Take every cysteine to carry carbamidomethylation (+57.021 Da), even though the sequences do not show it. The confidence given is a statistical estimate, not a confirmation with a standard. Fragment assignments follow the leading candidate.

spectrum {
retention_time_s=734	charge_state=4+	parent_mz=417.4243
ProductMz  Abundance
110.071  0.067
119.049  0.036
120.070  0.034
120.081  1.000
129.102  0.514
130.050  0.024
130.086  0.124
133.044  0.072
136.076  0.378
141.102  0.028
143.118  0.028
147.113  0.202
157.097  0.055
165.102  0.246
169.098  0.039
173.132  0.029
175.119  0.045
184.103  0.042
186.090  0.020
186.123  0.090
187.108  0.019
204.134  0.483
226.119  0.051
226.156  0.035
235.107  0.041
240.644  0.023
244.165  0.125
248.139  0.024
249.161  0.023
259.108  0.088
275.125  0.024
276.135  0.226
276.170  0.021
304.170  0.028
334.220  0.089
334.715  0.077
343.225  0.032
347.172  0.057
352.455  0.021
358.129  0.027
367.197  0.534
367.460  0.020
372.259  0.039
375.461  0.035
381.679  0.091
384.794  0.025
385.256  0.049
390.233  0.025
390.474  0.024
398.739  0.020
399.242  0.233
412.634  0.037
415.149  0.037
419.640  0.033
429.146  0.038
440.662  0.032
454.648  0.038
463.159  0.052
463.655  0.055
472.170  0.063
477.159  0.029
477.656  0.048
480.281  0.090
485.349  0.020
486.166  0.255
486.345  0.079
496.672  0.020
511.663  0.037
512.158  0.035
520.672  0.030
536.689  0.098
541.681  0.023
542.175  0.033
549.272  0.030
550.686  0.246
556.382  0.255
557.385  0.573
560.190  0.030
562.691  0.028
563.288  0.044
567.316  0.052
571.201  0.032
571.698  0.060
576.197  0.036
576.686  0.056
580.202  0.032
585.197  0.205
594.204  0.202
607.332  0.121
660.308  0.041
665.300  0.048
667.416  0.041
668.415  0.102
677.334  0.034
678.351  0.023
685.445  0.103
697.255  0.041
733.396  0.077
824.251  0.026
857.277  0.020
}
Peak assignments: immonium H = 110.07 | immonium F = 120.08 | y1-H2O = 129.10 | y1-NH3 = 130.09 | immonium C(cam) = 133.04 | immonium Y = 136.08 | y1 = 147.11 | y3 2+ = 184.10 | y2-H2O = 186.12 | y2-NH3 = 187.11 | y2 = 204.13 | a2 = 235.11 | y4 2+ = 240.64 | int(HH) = 275.13 | y3 = 367.20 | b8 3+ = 367.46 | b6 2+ = 429.15 | b7-H2O 2+ = 477.16 | b7-NH3 2+ = 477.66 | y4 = 480.28 | b7 2+ = 486.17 | b8-H2O 2+ = 541.68 | b4-H2O = 542.18 | b8 2+ = 550.69 | b4 = 560.19 | y5 = 567.32 | b9-H2O 2+ = 585.20 | b9 2+ = 594.20 | y6-H2O = 678.35 | b5 = 697.26 | b6 = 857.28
Ranking:
* FDCHHCNESLYGK (near certain)
Elemental formula: C70H99N21O23S2
Calculated mass: 1665.6664 Da
Intensity explained: 53%
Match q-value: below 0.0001
Protein: Four and a half LIM domains protein 2 (Fhl2, O70433)
Protein's organism: Mus musculus

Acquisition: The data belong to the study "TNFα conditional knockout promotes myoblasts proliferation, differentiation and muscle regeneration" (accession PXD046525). This sample is of Mus musculus origin. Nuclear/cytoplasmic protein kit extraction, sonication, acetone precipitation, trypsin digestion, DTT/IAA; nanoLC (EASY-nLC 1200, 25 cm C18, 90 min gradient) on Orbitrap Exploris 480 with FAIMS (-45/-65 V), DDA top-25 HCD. Sample conditions: material: primary myoblasts; genotype: floxed control (Tnf flox); time: 2 days differentiation; extract: cytoplasmic protein fraction. Protease used: trypsin. Instrument: Orbitrap Exploris 480 (fragmentation by HCD).